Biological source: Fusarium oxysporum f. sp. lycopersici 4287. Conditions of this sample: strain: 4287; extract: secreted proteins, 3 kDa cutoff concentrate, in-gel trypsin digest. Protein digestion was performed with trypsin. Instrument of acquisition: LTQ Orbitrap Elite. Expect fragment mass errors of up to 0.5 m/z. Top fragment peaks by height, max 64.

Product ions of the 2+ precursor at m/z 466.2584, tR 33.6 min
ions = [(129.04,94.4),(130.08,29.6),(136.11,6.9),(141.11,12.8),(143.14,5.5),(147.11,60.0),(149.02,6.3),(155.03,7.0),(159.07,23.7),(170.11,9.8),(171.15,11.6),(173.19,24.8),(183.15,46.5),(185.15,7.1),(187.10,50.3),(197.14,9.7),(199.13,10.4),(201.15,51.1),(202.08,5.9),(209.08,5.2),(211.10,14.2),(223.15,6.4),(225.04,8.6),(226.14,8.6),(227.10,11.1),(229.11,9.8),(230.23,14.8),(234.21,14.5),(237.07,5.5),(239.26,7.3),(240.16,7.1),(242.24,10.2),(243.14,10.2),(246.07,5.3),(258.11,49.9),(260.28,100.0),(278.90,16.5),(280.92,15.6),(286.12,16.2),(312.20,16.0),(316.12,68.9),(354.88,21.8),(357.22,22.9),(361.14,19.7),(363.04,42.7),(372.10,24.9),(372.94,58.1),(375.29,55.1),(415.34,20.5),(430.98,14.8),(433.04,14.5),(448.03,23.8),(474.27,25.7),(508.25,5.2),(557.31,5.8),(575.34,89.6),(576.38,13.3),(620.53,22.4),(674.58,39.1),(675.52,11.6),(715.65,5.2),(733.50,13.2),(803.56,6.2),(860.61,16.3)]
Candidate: AGEVTVDLK
Estimated confidence: firm
Other possibilities: none close
PTMs: none
Calculated monoisotopic mass: 930.5022 Da
Explained intensity: 42%
Bond coverage: 8 of 8
Protein match: Peptide hydrolase (FOXG_09102, A0A0J9VAF2)
Order not fixed by the main ion series: none
Fragment assignments:
  147.11 y(1)
  260.28 y(2)
  375.29 y(3)
  474.27 y(4)
  575.34 y(5)
  674.58 y(6)
  803.56 y(7)
  860.61 y(8)
  430.98 y(8)^2
  129.04 b(2)
  258.11 b(3)
  357.22 b(4)
  242.24 y(2)-H2O
  243.14 y(2)-NH3
  576.38 y(5) isotope
  675.52 y(6) isotope